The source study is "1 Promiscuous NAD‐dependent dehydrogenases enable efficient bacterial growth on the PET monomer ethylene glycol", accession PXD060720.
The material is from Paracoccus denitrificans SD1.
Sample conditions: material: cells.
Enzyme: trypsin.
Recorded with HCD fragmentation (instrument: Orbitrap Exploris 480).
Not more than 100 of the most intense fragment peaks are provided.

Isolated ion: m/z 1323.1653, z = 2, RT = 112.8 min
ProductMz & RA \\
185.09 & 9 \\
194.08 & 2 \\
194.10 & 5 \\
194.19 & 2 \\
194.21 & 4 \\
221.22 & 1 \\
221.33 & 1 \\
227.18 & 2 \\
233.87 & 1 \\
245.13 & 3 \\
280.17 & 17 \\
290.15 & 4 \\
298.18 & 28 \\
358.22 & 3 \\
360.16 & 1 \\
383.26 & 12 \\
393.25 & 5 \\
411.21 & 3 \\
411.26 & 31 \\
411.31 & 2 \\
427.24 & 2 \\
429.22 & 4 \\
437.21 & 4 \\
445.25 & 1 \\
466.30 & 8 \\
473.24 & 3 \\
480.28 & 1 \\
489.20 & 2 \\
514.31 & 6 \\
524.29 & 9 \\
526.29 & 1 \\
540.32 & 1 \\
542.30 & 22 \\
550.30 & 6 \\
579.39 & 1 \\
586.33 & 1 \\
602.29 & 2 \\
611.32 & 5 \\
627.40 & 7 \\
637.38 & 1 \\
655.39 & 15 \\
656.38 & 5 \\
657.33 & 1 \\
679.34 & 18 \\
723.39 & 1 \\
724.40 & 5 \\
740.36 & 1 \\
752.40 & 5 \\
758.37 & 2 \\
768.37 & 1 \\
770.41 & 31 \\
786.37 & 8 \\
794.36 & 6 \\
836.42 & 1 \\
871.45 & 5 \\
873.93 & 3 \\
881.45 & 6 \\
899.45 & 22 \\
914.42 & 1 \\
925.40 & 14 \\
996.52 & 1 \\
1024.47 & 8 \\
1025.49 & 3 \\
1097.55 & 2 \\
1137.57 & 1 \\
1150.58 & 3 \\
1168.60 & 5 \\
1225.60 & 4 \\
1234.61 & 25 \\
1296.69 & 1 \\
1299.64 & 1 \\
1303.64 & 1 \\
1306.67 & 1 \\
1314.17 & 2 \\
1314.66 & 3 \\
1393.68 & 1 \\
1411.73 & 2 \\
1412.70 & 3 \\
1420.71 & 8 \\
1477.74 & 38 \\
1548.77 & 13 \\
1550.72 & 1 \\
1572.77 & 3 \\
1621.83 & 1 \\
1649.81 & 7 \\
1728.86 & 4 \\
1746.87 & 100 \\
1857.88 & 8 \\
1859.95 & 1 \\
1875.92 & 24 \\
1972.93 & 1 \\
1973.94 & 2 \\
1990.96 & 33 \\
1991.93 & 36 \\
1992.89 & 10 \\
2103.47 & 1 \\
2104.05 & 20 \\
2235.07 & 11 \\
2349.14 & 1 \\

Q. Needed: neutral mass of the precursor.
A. 2644.316 Da, i.e. (m/z − 1.00728) × 2.

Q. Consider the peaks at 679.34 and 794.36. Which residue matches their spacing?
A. A difference of 115.02 is observed; it matches aspartate (D), residue mass 115.03.

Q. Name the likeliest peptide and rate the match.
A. PSLLMLDEPTAGVSPIVMDELFDR - near certain, 99%

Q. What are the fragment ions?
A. 290.15 -> y2, 437.21 -> y3, 550.30 -> y4, 679.34 -> y5, 794.36 -> y6, 925.40 -> y7, 1024.47 -> y8, 1137.57 -> y9, 1234.61 -> y10, 1420.71 -> y12, 1477.74 -> y13, 1548.77 -> y14, 1649.81 -> y15, 1746.87 -> y16, 873.93 -> y16++, 1875.92 -> y17, 1990.96 -> y18, 2104.05 -> y19, 2235.07 -> y20, 185.09 -> b2, 298.18 -> b3, 411.26 -> b4, 542.30 -> b5, 655.39 -> b6, 770.41 -> b7, 899.45 -> b8, 996.52 -> b9, 1097.55 -> b10, 1168.60 -> b11, 1225.60 -> b12, 1411.73 -> b14, 1621.83 -> b16, 1303.64 -> y11-H2O, 1728.86 -> y16-H2O, 1857.88 -> y17-H2O, 1972.93 -> y18-H2O, 1973.94 -> y18-NH3, 280.17 -> b3-H2O, 393.25 -> b4-H2O, 524.29 -> b5-H2O, 637.38 -> b6-H2O, 752.40 -> b7-H2O, 881.45 -> b8-H2O, 1150.58 -> b11-H2O, 1306.67 -> b13-H2O, 383.26 -> a4, 514.31 -> a5, 1314.17 -> p-H2O++, 1314.66 -> p-NH3++, 227.18 -> internal-LL, 245.13 -> internal-LM, 358.22 -> internal-LLM, 360.16 -> internal-MLD, 445.25 -> internal-SLLM, 473.24 -> internal-LMLD, 489.20 -> internal-MLDE